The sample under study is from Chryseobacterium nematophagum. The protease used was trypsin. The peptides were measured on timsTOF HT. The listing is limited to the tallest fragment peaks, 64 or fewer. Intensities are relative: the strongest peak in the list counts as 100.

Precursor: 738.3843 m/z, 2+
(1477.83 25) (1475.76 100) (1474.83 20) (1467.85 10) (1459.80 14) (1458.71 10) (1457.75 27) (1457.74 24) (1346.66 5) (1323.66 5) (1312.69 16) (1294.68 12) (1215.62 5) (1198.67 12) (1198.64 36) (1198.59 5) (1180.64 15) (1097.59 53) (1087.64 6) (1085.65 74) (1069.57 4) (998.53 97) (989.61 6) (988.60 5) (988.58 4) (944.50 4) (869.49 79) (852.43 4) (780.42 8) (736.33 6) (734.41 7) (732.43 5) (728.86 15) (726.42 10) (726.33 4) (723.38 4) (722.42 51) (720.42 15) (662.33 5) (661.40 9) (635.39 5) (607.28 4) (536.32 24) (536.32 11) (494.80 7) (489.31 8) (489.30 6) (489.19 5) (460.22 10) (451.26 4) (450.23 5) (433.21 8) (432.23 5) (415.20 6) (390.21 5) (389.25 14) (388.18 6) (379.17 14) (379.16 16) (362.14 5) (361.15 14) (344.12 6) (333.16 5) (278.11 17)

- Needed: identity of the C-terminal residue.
  Lysine (K).

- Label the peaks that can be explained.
  y4 389.25
y5 +F 536.32
y6 +V 635.39
y7 +S 722.42
y8 +F 869.49
y9 +E 998.53
y10 +V 1097.59
y11 +T 1198.64
y12 +N 1312.69
b2 +YN 278.11
b3 +T 379.17
b5 +VE 607.28
y11-18 1180.64
y12-18 1294.68
b3-18 361.15
b3-17 362.14
b4-18 460.22
b6-18 736.33
parent 1475.76

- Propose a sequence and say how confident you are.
  YNTVEFSVFGGKK
Estimated confidence: high